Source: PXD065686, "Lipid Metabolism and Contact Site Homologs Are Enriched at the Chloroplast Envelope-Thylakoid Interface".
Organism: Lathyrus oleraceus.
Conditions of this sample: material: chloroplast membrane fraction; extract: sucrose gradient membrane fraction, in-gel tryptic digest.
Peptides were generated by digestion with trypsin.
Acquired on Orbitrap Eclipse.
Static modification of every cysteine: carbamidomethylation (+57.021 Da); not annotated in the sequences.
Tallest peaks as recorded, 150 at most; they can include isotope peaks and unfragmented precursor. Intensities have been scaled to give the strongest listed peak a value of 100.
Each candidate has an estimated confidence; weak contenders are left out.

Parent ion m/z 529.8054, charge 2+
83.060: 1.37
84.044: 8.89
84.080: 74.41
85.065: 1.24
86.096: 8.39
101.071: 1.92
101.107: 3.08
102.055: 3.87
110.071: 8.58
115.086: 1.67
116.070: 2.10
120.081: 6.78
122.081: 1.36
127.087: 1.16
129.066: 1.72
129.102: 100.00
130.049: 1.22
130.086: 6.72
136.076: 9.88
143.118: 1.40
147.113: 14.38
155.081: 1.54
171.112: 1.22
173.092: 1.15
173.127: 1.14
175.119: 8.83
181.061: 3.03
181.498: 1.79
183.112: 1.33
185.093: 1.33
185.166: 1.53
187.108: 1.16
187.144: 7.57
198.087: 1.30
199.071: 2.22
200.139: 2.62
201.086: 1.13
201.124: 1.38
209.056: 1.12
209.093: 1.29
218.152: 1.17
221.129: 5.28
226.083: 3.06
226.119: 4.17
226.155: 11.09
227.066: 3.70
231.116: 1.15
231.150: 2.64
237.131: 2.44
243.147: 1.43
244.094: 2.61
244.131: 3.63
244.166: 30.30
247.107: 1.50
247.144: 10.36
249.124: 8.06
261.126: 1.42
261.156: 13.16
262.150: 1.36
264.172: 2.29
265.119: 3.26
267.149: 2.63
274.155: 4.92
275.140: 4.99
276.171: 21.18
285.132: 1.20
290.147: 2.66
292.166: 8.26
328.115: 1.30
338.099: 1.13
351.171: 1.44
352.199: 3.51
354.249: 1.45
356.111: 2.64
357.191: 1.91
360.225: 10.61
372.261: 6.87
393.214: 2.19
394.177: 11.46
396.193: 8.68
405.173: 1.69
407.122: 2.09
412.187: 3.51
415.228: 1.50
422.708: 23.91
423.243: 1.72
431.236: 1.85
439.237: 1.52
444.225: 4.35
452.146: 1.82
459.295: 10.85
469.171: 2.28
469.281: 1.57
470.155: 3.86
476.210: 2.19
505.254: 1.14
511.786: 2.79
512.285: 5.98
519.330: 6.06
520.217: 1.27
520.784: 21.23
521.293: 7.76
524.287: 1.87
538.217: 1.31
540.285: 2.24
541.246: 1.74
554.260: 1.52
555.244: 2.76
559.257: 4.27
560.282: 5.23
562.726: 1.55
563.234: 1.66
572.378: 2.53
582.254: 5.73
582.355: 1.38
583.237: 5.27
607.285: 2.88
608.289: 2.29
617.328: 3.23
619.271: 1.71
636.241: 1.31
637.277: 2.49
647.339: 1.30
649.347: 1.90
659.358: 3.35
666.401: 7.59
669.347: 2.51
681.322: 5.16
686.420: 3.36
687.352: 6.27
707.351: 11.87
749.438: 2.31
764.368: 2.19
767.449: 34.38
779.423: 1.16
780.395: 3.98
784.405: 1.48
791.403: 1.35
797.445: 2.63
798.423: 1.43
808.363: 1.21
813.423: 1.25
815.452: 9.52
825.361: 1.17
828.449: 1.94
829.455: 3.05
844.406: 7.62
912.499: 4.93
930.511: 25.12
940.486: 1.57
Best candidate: KYTFFKPK
Match confidence: very high
Next best: none in contention
Modifications: none | Elemental formula: C54H79N11O11 | Mass error: +0.2 ppm | Cleavages seen: 7 of 7 | From protein: magnesium-protoporphyrin IX monomethyl ester (oxidative) cyclase (KIW84_032779, A0A9D4XUV2) | Position in protein: 198-205 | Organism: Pisum sativum | Observed mass: 1057.596 Da | Stretches of unproven order: none
Assigned peaks: imm(K-17) (84.080), a1 (101.107), imm(F) (120.081), y1-18 (129.102), y1-17 (130.086), imm(Y) (136.076), y1 (147.113), y2-18 (226.155), y2 (244.166), a2 (264.172), b2-18 (274.155), b2-17 (275.140), b2 (292.166), y3-18 (354.249), y3 (372.261), b3 (393.214), int YTF-18 (394.177), int TFF (396.193), int YTF (412.187), int FFK (423.243), a4 (512.285), y4 (519.330), precursor-17^2 (521.293), int TFFK (524.287), b4 (540.285), int YTFF (559.257), a5 (659.358), y5 (666.401), b5-18 (669.347), b5 (687.352), y6-18 (749.438), y6 (767.449), b6-18 (797.445), b6-17 (798.423), b6 (815.452), b7 (912.499), y7 (930.511)
Probably mixed in: QDENIVVNK (2+), giving b2 (244.094), y2 (261.156), y3 (360.225), y4 (459.295), y5 (572.378), y6 (686.420)